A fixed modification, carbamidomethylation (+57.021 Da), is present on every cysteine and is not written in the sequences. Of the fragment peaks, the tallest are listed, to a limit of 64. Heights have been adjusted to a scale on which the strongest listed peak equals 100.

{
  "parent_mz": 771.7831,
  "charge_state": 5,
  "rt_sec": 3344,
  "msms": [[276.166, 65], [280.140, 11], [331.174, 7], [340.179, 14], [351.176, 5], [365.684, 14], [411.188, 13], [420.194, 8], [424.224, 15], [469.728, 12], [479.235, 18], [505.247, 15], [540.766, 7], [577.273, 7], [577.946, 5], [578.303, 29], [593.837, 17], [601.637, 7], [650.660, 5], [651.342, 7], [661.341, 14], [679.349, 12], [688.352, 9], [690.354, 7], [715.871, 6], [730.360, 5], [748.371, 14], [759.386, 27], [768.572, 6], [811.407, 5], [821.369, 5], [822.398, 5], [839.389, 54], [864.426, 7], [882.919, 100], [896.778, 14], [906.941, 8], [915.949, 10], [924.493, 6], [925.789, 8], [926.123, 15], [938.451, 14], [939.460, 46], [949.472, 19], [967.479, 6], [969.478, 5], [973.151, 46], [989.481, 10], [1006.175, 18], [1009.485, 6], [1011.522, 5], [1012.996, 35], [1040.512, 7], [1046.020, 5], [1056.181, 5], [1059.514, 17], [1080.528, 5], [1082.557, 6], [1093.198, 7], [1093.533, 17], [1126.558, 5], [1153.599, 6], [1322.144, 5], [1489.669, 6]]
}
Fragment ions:
| m/z | ion |
|---|---|
| 276.166 | y2 |
| 577.273 | y4 |
| 690.354 | y5 |
| 593.837 | y9 2+ |
| 715.871 | y11 2+ |
| 759.386 | y12 2+ |
| 882.919 | y14 2+ |
| 939.460 | y15 2+ |
| 1012.996 | y16 2+ |
| 864.426 | y21 3+ |
| 896.778 | y22 3+ |
| 925.789 | y23 3+ |
| 949.472 | y24 3+ |
| 973.151 | y25 3+ |
| 1006.175 | y26 3+ |
| 1059.514 | y27 3+ |
| 1093.198 | y28 3+ |
| 280.140 | b3 |
| 351.176 | b4 |
| 479.235 | b5 |
| 578.303 | b6 |
| 679.349 | b7 |
| 340.179 | b7 2+ |
| 839.389 | b8 |
| 420.194 | b8 2+ |
| 938.451 | b9 |
| 469.728 | b9 2+ |
| 1009.485 | b10 |
| 505.247 | b10 2+ |
| 1080.528 | b11 |
| 540.766 | b11 2+ |
| 577.946 | b17 3+ |
| 915.949 | b18 2+ |
| 989.481 | b19 2+ |
| 1046.020 | b20 2+ |
| 1093.533 | b30 3+ |
| 661.341 | b7-H2O |
| 331.174 | b7-H2O 2+ |
| 821.369 | b8-H2O |
| 411.188 | b8-H2O 2+ |
| 906.941 | b18-H2O 2+ |
| 926.123 | y23 3+ isotope |
Peptide call: AHAAQVTCVAASPHKDSVFLSCSEDNRILLWDTR
ID confidence: 0.99
PTMs: only the fixed ones
Monoisotopic mass: 3853.8628 Da
Mass error: +4.2 ppm
Matched intensity: 83%
Cleavages seen: 21 of 33
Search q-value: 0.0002
Protein match: Methylosome protein WDR77 (WDR77, Q9BQA1)
Location: 165-198
Taxon: Homo sapiens
Measured neutral mass: 3853.879 Da
Residues the ladder does not order: A1-A3, H14-S17, S21-C22, E24-D25, N26-L29, W31-D32, T33-R34

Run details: The biological source of the sample is Homo sapiens. Sample details: strain: HEK-293T; material: cells. Protein digestion was performed with trypsin. The fragmentation method was HCD, and the measurements were made on Q Exactive.